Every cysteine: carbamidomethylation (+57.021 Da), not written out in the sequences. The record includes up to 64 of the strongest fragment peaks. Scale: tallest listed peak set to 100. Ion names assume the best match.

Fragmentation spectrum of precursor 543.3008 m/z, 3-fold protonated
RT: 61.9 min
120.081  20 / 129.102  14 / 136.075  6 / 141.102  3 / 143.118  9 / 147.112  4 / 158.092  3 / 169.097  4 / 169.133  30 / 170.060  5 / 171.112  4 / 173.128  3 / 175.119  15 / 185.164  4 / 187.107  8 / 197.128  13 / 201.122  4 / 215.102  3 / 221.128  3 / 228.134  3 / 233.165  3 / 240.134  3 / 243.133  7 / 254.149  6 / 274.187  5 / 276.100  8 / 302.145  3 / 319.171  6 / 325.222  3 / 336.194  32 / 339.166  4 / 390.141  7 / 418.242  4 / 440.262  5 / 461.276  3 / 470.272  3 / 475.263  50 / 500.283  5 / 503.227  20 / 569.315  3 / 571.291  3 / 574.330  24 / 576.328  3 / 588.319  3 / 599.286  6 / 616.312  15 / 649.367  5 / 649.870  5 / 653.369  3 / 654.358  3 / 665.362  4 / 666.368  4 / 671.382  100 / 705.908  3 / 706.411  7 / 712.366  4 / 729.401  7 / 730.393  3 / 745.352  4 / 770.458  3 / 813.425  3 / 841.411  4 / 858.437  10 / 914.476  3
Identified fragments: {"175.119": "y1 +R", "319.171": "y3 +SG", "418.242": "y4 +V", "475.263": "y5 +G", "574.330": "y6 +V", "671.382": "y7 +P", "336.194": "y7^2+", "770.458": "y8 +V", "276.100": "b2 +M[+15.9949]Q", "390.141": "b3 +N", "503.227": "b4 +I", "616.312": "b5 +L", "729.401": "b6 +L", "858.437": "b7 +E", "158.092": "y1-NH3", "302.145": "y3-NH3", "653.369": "y7-H2O", "654.358": "y7-NH3", "599.286": "b5-NH3", "712.366": "b6-NH3", "841.411": "b7-NH3", "588.319": "a5", "169.097": "internal-VS-H2O", "169.133": "internal-VP-CO", "187.107": "internal-VS", "197.128": "internal-VP", "228.134": "internal-NI", "243.133": "internal-LE", "254.149": "internal-PVG"}
Candidates, best first:
  M[+15.9949]QNILLEVPVGVSGR 99%
Mods: oxidation on M1 | Monoisotopic mass: 1626.8763 Da | Precursor error: +2.6 ppm | Explained intensity: 71% | Bonds covered: 12 of 14 | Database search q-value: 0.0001 | Measured neutral mass: 1626.881 Da | Residues whose order the peaks leave open: M1-Q2, S13-G14

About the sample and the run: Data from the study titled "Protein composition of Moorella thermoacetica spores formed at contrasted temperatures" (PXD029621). The sample was taken from Moorella thermoacetica ATCC 39073. Sample details: strain: ATCC 39073; material: spores; treatment: sporulation at 55 °C; medium: meat liver agar; extract: total spore protein extract. Digestion was done with trypsin. Run on Exactive Plus, fragmented with HCD.